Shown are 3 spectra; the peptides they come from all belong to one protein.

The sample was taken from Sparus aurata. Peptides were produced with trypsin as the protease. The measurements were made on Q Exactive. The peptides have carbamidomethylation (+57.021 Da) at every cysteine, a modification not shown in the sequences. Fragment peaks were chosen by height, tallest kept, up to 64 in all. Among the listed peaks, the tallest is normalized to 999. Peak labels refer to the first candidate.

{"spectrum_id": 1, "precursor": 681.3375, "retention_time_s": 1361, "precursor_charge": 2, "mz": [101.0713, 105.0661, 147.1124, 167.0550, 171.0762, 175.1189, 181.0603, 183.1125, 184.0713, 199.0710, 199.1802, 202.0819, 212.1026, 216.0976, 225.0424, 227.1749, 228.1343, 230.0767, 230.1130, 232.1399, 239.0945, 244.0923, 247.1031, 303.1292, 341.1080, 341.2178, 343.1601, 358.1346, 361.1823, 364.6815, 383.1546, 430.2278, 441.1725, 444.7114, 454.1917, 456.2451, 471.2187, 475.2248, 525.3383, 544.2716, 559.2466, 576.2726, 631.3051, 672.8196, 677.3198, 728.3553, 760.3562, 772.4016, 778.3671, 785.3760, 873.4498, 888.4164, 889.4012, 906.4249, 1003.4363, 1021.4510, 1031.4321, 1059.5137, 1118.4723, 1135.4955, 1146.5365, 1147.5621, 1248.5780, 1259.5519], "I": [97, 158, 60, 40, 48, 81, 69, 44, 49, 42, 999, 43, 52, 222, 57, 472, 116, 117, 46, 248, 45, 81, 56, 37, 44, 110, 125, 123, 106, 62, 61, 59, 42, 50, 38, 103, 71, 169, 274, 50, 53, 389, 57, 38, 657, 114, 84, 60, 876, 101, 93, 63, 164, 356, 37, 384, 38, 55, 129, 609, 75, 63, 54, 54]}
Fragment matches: 175.12 [y1], 232.14 [y2], 361.18 [y3], 475.22 [y4], 576.27 [y5], 677.32 [y6], 778.37 [y7], 906.42 [y8], 1021.45 [y9], 1135.50 [y10], 1248.58 [y11], 227.17 [b2], 341.22 [b3], 456.25 [b4], 559.25 [y5-17], 760.36 [y7-18], 888.42 [y8-18], 889.40 [y8-17], 444.71 [y8-18^2], 1003.44 [y9-18], 1118.47 [y10-17], 199.18 [a2], 672.82 [precursor-17^2], 202.08 [int(ND-28)], 212.10 [int(QT-18)], 216.10 [int(TN)], 228.13 [int(LN)], 230.08 [int(ND)], 230.11 [int(QT)], 244.09 [int(DQ)], 343.16 [int(LND)], 358.13 [int(NDQ)], 471.22 [int(LNDQ)], 101.07 [imm Q]
Candidate peptides:
#1 ILNDQTTTNEGR, 0.99

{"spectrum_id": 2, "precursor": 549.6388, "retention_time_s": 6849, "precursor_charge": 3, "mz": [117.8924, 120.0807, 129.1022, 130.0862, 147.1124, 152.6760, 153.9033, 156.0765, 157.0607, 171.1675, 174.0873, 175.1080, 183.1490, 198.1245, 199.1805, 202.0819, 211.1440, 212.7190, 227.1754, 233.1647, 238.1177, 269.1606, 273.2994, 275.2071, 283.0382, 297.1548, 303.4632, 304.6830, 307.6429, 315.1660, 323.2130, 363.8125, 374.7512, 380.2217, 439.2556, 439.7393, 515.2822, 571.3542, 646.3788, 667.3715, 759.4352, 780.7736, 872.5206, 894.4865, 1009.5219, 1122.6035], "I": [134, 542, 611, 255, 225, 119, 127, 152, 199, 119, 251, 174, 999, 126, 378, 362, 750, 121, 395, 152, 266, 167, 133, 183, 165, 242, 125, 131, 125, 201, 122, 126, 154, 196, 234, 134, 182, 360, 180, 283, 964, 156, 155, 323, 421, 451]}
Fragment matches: 147.11 [y1], 275.21 [y2], 646.38 [y5], 894.49 [y7], 1009.52 [y8], 1122.60 [y9], 202.08 [b2], 315.17 [b3], 129.10 [y1-18], 130.09 [y1-17], 515.28 [y4-18], 297.15 [b3-18], 174.09 [a2], 439.26 [int(PLLD)], 120.08 [imm F]
Candidate peptides:
#1 NSLPLLDTFIEEKK, 0.99

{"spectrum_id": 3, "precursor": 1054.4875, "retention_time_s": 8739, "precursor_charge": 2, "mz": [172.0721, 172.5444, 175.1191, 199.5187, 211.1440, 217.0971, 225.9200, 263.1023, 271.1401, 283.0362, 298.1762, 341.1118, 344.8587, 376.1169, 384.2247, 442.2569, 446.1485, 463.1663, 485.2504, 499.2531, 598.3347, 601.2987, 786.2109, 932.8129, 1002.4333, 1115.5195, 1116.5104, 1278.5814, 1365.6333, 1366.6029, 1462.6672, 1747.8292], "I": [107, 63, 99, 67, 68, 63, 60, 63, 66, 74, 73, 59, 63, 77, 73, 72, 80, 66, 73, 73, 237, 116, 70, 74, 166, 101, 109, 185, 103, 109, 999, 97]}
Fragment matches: 175.12 [y1], 485.25 [y3], 598.33 [y4], 1002.43 [y7], 1115.52 [y8], 1278.58 [y9], 1462.67 [y11], 263.10 [b2], 172.07 [int(GN)], 211.14 [int(LP)], 271.14 [int(VGN)], 298.18 [int(LPS)], 384.22 [int(VGNL)]
Candidate peptides:
#1 FDVGNLPSYIECDLYFR, 0.90

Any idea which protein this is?
Zgc:136439 (zgc:136439, A0A671V241).

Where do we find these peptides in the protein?
ILNDQTTTNEGR (85-96), NSLPLLDTFIEEKK (202-215), FDVGNLPSYIECDLYFR (247-263).

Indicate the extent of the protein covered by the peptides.
A total of 43 of 274 residues (16%).